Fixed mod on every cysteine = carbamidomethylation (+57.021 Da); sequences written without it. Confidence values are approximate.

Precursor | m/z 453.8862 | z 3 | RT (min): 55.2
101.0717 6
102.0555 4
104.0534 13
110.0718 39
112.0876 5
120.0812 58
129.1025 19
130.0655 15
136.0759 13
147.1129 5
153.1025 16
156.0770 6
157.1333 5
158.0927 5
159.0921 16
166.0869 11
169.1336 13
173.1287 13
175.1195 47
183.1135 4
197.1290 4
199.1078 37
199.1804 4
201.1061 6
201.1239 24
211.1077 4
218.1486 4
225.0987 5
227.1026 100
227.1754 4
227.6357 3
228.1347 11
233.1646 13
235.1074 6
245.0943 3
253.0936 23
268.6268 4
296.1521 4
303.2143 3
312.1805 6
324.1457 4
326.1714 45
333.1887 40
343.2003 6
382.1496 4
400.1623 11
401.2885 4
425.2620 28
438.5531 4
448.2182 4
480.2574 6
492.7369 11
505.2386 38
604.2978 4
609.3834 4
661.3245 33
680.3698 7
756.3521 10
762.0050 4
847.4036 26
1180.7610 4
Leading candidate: LFDHWGVGDGTR
ID confidence: confident, 99%
Precursor mass error: +0.0 ppm; Explained intensity: 41%; Bonds covered: 8 of 11; Protein: TPM domain-containing protein (Pden_4501, A1BAM1); Protein positions: 101-112; Neutral mass: 1358.637 Da; Order not fixed by the main ion series: L1-D3, G10-T11
Annotation:
mz,ion
175.1195,y1
333.1887,y3
448.2182,y4
505.2386,y5
604.2978,y6
661.3245,y7
847.4036,y8
492.7369,y9++
756.3521,b6
158.0927,y1-NH3
233.1646,a2
400.1623,internal FDH
110.0718,immonium H
112.0876,immonium R-NH3
120.0812,immonium F
159.0921,immonium W

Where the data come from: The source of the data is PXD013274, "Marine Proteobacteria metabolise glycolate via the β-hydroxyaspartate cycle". The specimen is from Paracoccus denitrificans PD1222. Conditions of this sample: strain: PD1222; material: cells; time: mid-exponential phase; extract: SDS lysate, tryptic peptides (SP3). Digestion protease: trypsin. Acquisition instrument: Q Exactive.